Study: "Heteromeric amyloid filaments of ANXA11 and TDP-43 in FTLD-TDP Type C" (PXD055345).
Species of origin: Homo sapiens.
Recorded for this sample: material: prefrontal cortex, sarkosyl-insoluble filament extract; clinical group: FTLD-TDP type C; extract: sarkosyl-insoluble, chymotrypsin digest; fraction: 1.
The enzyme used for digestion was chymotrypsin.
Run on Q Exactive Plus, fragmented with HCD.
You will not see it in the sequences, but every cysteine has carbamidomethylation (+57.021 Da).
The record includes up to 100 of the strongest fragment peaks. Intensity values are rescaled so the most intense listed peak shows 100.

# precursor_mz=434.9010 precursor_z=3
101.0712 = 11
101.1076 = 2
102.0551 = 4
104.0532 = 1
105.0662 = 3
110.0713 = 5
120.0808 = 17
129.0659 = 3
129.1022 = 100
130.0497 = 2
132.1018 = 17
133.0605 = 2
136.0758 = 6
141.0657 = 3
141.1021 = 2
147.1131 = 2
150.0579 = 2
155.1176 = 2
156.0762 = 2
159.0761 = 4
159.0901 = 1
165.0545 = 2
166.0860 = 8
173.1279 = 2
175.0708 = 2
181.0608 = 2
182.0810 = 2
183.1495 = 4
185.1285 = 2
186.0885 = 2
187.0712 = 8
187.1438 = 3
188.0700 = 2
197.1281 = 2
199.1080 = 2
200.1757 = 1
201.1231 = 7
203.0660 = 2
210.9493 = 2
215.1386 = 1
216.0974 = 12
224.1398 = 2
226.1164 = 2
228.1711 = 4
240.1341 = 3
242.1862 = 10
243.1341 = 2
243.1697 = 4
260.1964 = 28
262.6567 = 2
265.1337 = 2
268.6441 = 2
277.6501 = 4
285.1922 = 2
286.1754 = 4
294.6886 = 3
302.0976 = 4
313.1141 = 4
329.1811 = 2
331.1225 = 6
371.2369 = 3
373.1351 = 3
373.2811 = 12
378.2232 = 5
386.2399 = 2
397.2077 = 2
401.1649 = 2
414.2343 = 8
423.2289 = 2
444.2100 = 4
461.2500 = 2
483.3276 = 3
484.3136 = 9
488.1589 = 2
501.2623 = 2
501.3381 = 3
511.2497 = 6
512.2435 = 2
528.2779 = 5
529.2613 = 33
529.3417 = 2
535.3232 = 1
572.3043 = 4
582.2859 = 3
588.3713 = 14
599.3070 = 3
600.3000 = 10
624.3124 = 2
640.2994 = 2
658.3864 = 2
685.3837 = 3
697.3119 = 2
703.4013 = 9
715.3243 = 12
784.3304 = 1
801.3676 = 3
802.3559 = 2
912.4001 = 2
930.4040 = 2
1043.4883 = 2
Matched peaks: 101.0712: imm(Q) | 101.1076: a1 | 102.0551: imm(E) | 132.1018: y1 | 187.1438: y3++ | 199.1080: b4-NH3++ | 200.1757: a2 | 228.1711: b2 | 242.1862: y2-H2O | 243.1697: y2-NH3 | 260.1964: y2 | 265.1337: b5++ | 285.1922: b3 | 286.1754: y5-NH3++ | 294.6886: y5++ | 302.0976: GEN(deam) internal | 313.1141: DSQ-H2O internal | 329.1811: SQI internal | 331.1225: DSQ internal | 373.1351: GEN(deam)A internal | 373.2811: y3 | 386.2399: a4 | 397.2077: b4-NH3 | 401.1649: VGEN(deam) internal | 414.2343: b4 | 444.2100: DSQI internal | 483.3276: y4-H2O | 484.3136: y4-NH3 | 501.2623: a5 | 501.3381: y4 | 511.2497: b5-H2O | 529.2613: b5 | 572.3043: a6 | 582.2859: b6-H2O | 588.3713: y5 | 600.3000: b6 | 685.3837: y6-H2O | 697.3119: b7-H2O | 703.4013: y6 | 715.3243: b7 | 802.3559: b8 | 912.4001: b9-H2O
Sequence: KVGEN(deam)ADSQIKL 99%
Mass error: -1.2 ppm | Explained intensity: 49% | Backbone bonds with an ion: 10 of 11 | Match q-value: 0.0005 | Source protein: Histone H1.0 (H1-0, P07305) | Residues: 59-70 | Residues whose order the peaks leave open: K1-V2